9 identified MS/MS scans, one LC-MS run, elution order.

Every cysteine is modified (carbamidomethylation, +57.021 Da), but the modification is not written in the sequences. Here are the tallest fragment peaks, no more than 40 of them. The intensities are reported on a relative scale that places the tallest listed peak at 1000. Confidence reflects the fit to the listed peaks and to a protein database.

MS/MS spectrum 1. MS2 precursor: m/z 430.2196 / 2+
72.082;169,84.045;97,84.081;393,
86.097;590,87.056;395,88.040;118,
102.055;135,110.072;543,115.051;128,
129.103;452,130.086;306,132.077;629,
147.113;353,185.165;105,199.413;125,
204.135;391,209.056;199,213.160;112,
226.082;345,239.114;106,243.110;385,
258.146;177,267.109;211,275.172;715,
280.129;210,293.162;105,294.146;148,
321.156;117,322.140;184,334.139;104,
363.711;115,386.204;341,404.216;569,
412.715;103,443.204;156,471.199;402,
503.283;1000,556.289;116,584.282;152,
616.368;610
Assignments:
147.113	y1
267.109	b2
471.199	b4
584.282	b5
129.103	y1-18
130.086	y1-17
258.146	y2-18
239.114	a2
443.204	a4
556.289	a5
334.139	int(EGF)
84.045	immonium E-18
84.081	immonium K-17
86.097	immonium L/I
102.055	immonium E
110.072	immonium H
Sequences that fit: {"HEGFIEK": "very strong, 99%"}
Mass error: +1.3 ppm | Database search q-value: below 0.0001 | Order not fixed by the main ion series: H1-E2, G3-F4
Probable second peptide in the scan: NQLVEAGK [z=2] - y2 204.135, b2 243.110, y3 275.172, y4 404.216, y5 503.283, y6 616.368

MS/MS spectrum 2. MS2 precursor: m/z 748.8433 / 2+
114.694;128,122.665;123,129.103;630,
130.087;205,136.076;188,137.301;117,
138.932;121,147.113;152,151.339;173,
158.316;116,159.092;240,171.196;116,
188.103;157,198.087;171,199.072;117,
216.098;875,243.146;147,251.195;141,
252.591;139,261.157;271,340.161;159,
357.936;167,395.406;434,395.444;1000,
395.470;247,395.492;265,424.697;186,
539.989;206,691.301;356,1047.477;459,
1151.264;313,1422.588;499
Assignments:
147.113	y1
261.157	y2
691.301	y5
1047.477	y8
216.098	b2
129.103	y1-18
130.087	y1-17
243.146	y2-18
198.087	b2-18
199.072	b2-17
188.103	a2
136.076	immonium Y
159.092	immonium W
Sequences that fit: {"NTAYNNKDEWNK": "strong, 90%"}
Mass error: +1.9 ppm | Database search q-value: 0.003 | Order not fixed by the main ion series: N1-T2, A3-Y4, N5-K7, D8-W10

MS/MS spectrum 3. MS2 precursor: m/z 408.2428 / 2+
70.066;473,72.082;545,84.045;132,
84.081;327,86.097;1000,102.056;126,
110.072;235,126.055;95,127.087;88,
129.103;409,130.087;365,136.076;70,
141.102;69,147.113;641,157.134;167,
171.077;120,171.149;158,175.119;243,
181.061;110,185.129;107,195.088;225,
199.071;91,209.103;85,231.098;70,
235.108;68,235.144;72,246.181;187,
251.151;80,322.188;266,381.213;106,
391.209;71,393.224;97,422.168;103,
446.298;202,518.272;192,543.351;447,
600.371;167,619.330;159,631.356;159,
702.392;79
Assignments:
147.113	y1
381.213	y3
518.272	y4
631.356	y5
702.392	y6
185.129	b2
129.103	y1-18
130.087	y1-17
157.134	a2
322.188	int(ALH)
393.224	int(ALHA)
84.081	immonium K-17
86.097	immonium L/I
110.072	immonium H
136.076	immonium Y
Sequences that fit: {"LALHAYK": "very strong, 99%"}
Mass error: +1.1 ppm | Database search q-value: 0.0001 | Order not fixed by the main ion series: A5-Y6

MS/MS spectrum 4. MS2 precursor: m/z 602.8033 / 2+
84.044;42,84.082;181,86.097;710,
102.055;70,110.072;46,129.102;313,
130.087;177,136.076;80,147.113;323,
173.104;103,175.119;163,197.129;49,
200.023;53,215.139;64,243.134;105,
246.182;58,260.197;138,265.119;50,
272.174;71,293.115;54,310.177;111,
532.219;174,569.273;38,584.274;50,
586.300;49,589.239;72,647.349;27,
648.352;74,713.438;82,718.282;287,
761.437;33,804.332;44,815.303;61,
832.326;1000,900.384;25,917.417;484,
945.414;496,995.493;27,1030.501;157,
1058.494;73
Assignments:
147.113	y1
260.197	y2
532.219	b4
589.239	b5
718.282	b6
832.326	b7
945.414	b8
1058.494	b9
129.102	y1-18
130.087	y1-17
815.303	b7-17
804.332	a7
917.417	a8
1030.501	a9
84.044	immonium E-18
84.082	immonium K-17
86.097	immonium L/I
102.055	immonium E
Sequences that fit: {"RMEDGENIIK": "very strong, 99%"}
Mass error: +0.2 ppm | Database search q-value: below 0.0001 | Order not fixed by the main ion series: R1-D4

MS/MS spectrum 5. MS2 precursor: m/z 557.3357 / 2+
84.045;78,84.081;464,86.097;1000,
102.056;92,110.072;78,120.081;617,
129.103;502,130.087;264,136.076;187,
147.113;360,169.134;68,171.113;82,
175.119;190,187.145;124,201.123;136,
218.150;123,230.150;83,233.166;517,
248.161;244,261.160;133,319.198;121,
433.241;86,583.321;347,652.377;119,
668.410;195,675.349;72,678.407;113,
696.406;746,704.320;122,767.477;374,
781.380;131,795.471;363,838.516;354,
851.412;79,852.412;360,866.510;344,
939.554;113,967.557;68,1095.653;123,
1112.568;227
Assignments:
147.113	y1
248.161	y2
319.198	y3
583.321	b5
696.406	b6
795.471	b7
866.510	b8
967.557	b9
129.103	y1-18
130.087	y1-17
230.150	y2-18
939.554	y9-18
668.410	a6
767.477	a7
838.516	a8
171.113	int(VA)
84.081	immonium K-17
86.097	immonium L/I
Sequences that fit: {"RDIPTIVATK": "very strong, 99%"}
Mass error: +1.3 ppm | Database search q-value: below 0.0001 | Order not fixed by the main ion series: R1-T5

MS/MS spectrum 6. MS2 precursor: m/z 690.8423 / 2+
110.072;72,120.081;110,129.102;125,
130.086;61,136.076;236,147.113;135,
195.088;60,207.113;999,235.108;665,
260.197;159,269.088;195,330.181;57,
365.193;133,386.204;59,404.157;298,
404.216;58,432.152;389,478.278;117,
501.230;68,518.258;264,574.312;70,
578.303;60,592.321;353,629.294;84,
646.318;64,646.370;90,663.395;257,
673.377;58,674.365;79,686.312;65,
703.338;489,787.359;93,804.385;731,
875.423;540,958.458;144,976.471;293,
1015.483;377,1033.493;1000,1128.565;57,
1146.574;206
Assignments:
147.113	y1
404.216	y3
518.258	y4
646.318	y5
703.338	y6
804.385	y7
875.423	y8
976.471	y9
1033.493	y10
1146.574	y11
235.108	b2
129.102	y1-18
130.086	y1-17
386.204	y3-18
501.230	y4-17
629.294	y5-17
686.312	y6-17
787.359	y7-17
958.458	y9-18
1015.483	y10-18
1128.565	y11-18
330.181	b3-18
207.113	a2
120.081	immonium F
Sequences that fit: {"SFIGTATGQNQEK": "very strong, 99%"}
Mass error: +1.4 ppm | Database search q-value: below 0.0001 | Order not fixed by the main ion series: S1-F2, Q11-E12

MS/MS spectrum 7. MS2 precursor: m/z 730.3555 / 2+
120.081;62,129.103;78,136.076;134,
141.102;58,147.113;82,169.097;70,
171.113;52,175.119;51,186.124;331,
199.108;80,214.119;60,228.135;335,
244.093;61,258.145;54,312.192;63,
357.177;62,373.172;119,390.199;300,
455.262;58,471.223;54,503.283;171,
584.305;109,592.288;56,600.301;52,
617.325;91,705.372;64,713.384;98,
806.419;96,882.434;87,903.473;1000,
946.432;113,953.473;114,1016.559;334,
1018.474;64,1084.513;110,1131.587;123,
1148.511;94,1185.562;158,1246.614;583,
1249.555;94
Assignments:
147.113	y1
946.432	y7
1148.511	y9
1249.555	y10
312.192	b3
129.103	y1-18
882.434	y7-64
953.473	y8-64
1084.513	y9-64
1185.562	y10-64
120.081	immonium F
136.076	immonium Y
Sequences that fit: {"LPTMAYM(+15.99)FENVK": "strong, 85%"}
Mass error: +5.3 ppm | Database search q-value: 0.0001 | Order not fixed by the main ion series: L1-P2, M4-A5, Y6-V11

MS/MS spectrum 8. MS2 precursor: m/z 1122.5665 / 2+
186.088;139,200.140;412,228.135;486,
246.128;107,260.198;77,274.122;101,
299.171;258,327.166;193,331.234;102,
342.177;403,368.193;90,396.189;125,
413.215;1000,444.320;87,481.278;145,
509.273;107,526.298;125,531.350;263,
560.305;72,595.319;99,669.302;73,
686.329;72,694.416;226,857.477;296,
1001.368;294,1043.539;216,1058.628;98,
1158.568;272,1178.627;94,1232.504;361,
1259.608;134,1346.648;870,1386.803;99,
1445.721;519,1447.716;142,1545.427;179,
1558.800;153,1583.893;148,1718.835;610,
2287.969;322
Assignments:
260.198	y2
331.234	y3
444.320	y4
531.350	y5
694.416	y6
857.477	y7
1043.539	y9
1158.568	y10
1259.608	y11
1346.648	y12
1445.721	y13
1558.800	y14
1718.835	y15
228.135	b2
342.177	b3
413.215	b4
526.298	b5
686.329	b6
396.189	b4-17
509.273	b5-17
669.302	b6-17
200.140	a2
186.088	int(NA)
246.128	int(IC-28)
274.122	int(IC)
299.171	int(INA)
Sequences that fit: {"NINAICIVSTDADYYSLALK": "very strong, 99%"}
Mass error: +1.8 ppm | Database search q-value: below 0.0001 | Order not fixed by the main ion series: N1-I2, A12-D13, L19-K20

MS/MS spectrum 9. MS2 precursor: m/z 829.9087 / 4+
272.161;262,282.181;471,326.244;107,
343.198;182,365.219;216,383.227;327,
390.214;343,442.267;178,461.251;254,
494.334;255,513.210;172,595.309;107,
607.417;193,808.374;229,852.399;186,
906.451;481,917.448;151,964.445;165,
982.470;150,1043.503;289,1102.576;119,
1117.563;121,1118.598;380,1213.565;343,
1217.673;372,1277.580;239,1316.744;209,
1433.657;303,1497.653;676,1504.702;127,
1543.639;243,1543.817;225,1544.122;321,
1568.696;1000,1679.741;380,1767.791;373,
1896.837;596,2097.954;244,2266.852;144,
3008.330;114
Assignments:
390.214	y3
461.251	y4
906.451	y9
1043.503	y10
1277.580	y12
1497.653	y14
1568.696	y15
1767.791	y17
1896.837	y18
326.244	b3
494.334	b5
607.417	b6
1433.657	y14-64
1504.702	y15-64
1679.741	y16-17
282.181	int(IPA)
383.227	int(PAIT)
513.210	int(PDWN)
595.309	int(PAITPD)
Sequences that fit: {"VLIPAITPDWNSLEAQAGYSM(+15.99)HSGGMLAGWK": "strong, 90%"}
Mass error: +0.0 ppm | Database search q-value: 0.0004 | Order not fixed by the main ion series: V1-I3, P4-A5, T7-L13, A15-Q16, G18-Y19, S20-M21, S23-L27, G29-K31

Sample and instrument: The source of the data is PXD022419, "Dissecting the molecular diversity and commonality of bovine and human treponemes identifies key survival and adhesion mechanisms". Experimental condition: organism: Treponema phagedenis; material: cell pellet. Proteolysis was carried out with trypsin. Data acquired on Q Exactive.